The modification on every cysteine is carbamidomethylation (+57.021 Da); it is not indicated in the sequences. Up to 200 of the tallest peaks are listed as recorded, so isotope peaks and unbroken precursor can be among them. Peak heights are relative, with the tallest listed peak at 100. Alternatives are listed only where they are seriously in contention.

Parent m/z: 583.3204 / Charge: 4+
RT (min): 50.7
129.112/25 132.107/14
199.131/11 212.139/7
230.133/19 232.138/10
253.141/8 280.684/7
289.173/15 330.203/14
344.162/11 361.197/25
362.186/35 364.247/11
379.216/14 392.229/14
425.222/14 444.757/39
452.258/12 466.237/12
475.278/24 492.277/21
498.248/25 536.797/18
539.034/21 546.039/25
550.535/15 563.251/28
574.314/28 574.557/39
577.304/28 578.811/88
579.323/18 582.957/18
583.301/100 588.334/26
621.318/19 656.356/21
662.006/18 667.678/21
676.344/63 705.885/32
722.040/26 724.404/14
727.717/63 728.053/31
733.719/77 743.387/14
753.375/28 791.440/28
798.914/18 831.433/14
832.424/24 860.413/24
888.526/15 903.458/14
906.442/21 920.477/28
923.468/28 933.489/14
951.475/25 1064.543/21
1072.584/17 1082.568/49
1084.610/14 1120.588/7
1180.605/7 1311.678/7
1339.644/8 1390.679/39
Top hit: QLHLLEDAVTKPELRPCPTL (high)
Chemical formula: C103H172N28O31S
Calculated mass: 2329.2464 Da
Precursor error: +2.6 ppm
Share of listed intensity explained: 35%
Backbone bonds with an ion: 11 of 19
Protein match: Agrin (Agrn, A2ASQ1)
Location: 1931-1950
Ion assignments: 330.203 y3 +PTL, 743.387 y6 +RPC, 1082.568 y9 +PEL, 1311.678 y11 +TK, 656.356 y11^2, 705.885 y12^2 +V, 798.914 y14^2 +DA, 379.216 b3 +QLH, 425.222 b7^2, 920.477 b8 +A, 1120.588 b10 +VT, 492.277 b13^3 +KPE, 667.678 b17^3, 733.719 b19^3 +PT, 1064.543 y9-H2O, 361.197 b3-H2O, 362.186 b3-NH3, 831.433 b7-H2O, 832.424 b7-NH3, 903.458 b8-NH3, 578.811 parent-H2O^4, 129.112 imm. R

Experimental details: Species of origin: Mus musculus. The sample: time: adult. Protease: trypsin. MS instrument: TripleTOF 5600.